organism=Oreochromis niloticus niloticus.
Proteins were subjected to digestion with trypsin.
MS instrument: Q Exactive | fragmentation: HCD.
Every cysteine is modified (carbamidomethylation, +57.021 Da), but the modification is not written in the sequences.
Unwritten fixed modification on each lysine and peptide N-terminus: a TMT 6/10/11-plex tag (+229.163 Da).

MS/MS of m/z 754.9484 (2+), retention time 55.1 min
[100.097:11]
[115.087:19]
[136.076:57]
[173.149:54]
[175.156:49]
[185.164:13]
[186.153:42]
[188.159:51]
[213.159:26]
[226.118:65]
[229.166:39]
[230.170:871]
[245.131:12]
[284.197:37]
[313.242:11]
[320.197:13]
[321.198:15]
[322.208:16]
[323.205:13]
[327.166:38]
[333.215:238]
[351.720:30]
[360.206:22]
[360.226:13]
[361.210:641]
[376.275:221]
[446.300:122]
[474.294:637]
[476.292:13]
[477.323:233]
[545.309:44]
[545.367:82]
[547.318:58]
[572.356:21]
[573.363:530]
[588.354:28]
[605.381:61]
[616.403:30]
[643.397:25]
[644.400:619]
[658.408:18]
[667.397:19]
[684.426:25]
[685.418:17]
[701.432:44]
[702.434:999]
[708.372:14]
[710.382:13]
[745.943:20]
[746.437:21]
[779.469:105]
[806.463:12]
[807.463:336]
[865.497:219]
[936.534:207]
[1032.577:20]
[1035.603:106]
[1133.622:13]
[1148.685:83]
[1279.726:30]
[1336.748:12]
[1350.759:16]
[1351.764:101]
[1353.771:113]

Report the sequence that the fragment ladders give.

Precursor record: m/z 754.9484 | charge 2+ | neutral mass 1507.882 Da.

y series, C-terminal end first, starting from the mass of water plus a proton (19.018):
y1 376.275: +357.257 = K(+229.16)
y2 477.323: +101.048 = T
y3 605.381: +128.058 = Q
y4 702.434: +97.053 = P
y5 865.497: +163.063 = Y
y6 936.534: +71.037 = A
y7 1035.603: +99.069 = V
y8 1148.685: +113.082 = L/I
Step from the final y ion to the whole peptide (MH+): 360.20 = M with the terminal +229.16

b-ion ladder, read starting at the N-terminus, from a single proton (1.007):
b1 361.210: +360.203 = M with the terminal +229.16
b2 474.294: +113.084 = L/I
b3 573.363: +99.069 = V
b4 644.400: +71.037 = A
b5 807.463: +163.063 = Y
b7 1032.577: +225.114 = a gap (could be P + Q, in either order)
b8 1133.622: +101.045 = T
Subtract the last b ion from the whole peptide (MH+, less water): 357.26 = K(+229.16)

The matching peptide is MLVAYPQTK; 1507.884 Da is its calculated mass. The ladders do not distinguish L from I.

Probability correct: 99%
Ions assigned: 136.076 imm Y | 185.164 int LV-CO | 213.159 int LV | 226.118 int PQ | 230.170 whole tag | 284.197 int LVA | 327.166 int PQT | 333.215 a1 | 351.720 y4²⁺ | 361.210 b1 | 376.275 y1 | 446.300 a2 | 474.294 b2 | 477.323 y2 | 545.367 a3 | 573.363 b3 | 588.354 y3-NH3 | 605.381 y3 | 616.403 a4 | 644.400 b4 | 684.426 y4-H2O | 702.434 y4 | 745.943 precursor-H2O²⁺ | 746.437 precursor-NH3²⁺ | 779.469 a5 | 807.463 b5 | 865.497 y5 | 936.534 y6 | 1032.577 b7 | 1035.603 y7 | 1133.622 b8 | 1148.685 y8